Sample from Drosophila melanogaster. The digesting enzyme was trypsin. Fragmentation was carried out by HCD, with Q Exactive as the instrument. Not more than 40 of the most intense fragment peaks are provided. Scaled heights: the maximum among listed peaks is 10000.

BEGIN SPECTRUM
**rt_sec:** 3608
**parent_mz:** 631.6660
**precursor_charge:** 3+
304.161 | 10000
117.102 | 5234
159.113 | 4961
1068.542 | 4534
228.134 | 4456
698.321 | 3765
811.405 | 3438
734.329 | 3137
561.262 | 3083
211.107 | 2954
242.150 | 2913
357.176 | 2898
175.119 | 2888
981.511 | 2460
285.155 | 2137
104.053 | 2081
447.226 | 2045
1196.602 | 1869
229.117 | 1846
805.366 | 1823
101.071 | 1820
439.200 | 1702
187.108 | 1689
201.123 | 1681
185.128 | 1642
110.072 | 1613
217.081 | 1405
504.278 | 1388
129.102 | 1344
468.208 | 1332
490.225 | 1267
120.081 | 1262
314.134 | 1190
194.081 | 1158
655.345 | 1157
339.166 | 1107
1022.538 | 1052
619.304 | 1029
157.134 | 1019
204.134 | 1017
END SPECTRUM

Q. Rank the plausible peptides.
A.
#1 VQGALDLQSGILHAADER (confidence 99%)

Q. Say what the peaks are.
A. 101.071 [imm. Q], 110.072 [imm. H], 157.134 [internal-AL-CO], 175.119 [y1], 185.128 [internal-AL], 201.123 [internal-LD-CO], 211.107 [b2-NH3], 228.134 [b2], 229.117 [internal-LD], 242.150 [internal-LQ], 285.155 [b3], 304.161 [y2], 339.166 [b4-NH3], 357.176 [internal-DLQ], 490.225 [y4], 561.262 [y5], 655.345 [y12++], 698.321 [y6], 811.405 [y7], 981.511 [y9], 1068.542 [y10], 1196.602 [y11]